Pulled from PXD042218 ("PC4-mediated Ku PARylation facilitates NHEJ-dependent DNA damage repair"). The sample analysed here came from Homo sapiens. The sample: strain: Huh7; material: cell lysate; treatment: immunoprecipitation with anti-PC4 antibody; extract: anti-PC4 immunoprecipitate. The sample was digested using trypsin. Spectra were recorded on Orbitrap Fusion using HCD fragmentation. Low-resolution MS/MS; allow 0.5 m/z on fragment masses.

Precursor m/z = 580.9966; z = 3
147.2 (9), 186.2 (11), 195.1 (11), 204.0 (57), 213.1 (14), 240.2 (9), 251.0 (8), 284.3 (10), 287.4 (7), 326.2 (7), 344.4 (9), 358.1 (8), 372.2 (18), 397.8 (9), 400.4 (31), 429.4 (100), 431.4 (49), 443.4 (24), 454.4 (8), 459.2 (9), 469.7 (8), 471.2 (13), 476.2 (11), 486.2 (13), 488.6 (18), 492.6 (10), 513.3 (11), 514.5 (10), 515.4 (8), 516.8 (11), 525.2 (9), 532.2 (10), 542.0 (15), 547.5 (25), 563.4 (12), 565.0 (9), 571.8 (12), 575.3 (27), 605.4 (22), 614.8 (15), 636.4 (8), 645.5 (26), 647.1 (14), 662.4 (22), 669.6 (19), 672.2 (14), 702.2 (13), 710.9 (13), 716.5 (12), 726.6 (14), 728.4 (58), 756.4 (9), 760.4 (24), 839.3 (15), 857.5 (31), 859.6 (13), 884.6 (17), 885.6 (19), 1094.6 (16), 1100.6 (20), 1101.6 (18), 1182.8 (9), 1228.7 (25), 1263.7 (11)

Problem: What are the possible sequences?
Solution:
1. TGKLLKGGEPDLQTVGK (almost certain, 99%)

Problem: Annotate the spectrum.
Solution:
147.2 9 y1
186.2 11 y2-H2O
195.1 11 ?
204.0 57 y2
213.1 14 ?
240.2 9 ?
251.0 8 ?
284.3 10 ?
287.4 7 b3
326.2 7 ?
344.4 9 ?
358.1 8 ?
372.2 18 ?
397.8 9 ?
400.4 31 b4
429.4 100 y8^2
431.4 49 ?
443.4 24 ?
454.4 8 ?
459.2 9 ?
469.7 8 ?
471.2 13 ?
476.2 11 ?
486.2 13 ?
488.6 18 ?
492.6 10 ?
513.3 11 b5
514.5 10 ?
515.4 8 ?
516.8 11 ?
525.2 9 ?
532.2 10 y5
542.0 15 ?
547.5 25 y16^3
563.4 12 ?
565.0 9 ?
571.8 12 ?
575.3 27 precursor-H2O^3
605.4 22 b12^2
614.8 15 y12^2
636.4 8 ?
645.5 26 y6
647.1 14 ?
662.4 22 ?
669.6 19 b13^2
672.2 14 ?
702.2 13 ?
710.9 13 ?
716.5 12 ?
726.6 14 ?
728.4 58 y14^2
756.4 9 ?
760.4 24 y7
839.3 15 ?
857.5 31 y8
859.6 13 ?
884.6 17 b9
885.6 19 ?
1094.6 16 ?
1100.6 20 y11
1101.6 18 y11 iso1
1182.8 9 ?
1228.7 25 y12
1263.7 11 ?

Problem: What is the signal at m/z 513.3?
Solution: The ion observed at m/z 513.3 is b5. It represents the first 5 residues (TGKLL), charge 1+.

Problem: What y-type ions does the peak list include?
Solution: y1, y2, y5, y6, y7, y8, y11, y12, y14 and y16.

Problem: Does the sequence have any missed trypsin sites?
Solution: No cut occurred after K3 and K6, so the count is 2.